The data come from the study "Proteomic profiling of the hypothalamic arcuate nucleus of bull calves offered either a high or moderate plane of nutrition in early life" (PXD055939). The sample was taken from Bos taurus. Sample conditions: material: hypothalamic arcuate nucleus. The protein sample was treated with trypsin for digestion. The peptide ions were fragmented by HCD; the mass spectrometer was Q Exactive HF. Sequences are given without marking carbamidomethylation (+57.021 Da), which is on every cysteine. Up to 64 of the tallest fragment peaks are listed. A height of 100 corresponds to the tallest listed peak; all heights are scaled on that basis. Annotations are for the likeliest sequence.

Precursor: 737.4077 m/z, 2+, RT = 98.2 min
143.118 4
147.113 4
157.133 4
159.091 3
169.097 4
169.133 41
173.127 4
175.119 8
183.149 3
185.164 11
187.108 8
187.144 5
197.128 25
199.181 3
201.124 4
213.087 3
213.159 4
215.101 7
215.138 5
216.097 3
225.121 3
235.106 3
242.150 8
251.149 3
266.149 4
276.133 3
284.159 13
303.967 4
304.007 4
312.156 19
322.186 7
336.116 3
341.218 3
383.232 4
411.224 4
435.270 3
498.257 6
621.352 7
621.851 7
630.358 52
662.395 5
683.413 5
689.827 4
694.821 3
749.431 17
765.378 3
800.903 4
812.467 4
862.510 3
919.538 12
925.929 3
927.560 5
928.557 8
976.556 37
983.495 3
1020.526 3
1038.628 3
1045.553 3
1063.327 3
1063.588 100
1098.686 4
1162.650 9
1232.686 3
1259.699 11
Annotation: {"internal PV-CO": 169.133, "internal LS-CO": 173.127, "y(1)": 175.119, "a(2)": 187.108, "internal PV": 197.128, "internal LS": 201.124, "internal DP": 213.087, "b(2)": 215.101, "a(3)": 284.159, "b(3)": 312.156, "y(2)": 322.186, "internal NLL": 341.218, "b(4)": 411.224, "y(3)": 435.270, "b(5)": 498.257, "y(12)-H2O 2+": 621.352, "y(12)-NH3 2+": 621.851, "y(12) 2+": 630.358, "y(5)": 662.395, "y(6)": 749.431, "y(7)": 862.510, "y(8)": 919.538, "y(9)": 976.556, "y(10)": 1063.588, "y(11)": 1162.650, "y(12)": 1259.699}
Possible sequences:
* VDPVSGGLSNLLFR, very strong, 99%
Elemental formula: C66H108N18O20
Matched intensity: 73%
Cleavages seen: 11 of 13
Protein: Ethanolamine kinase (CHKB, G3X782)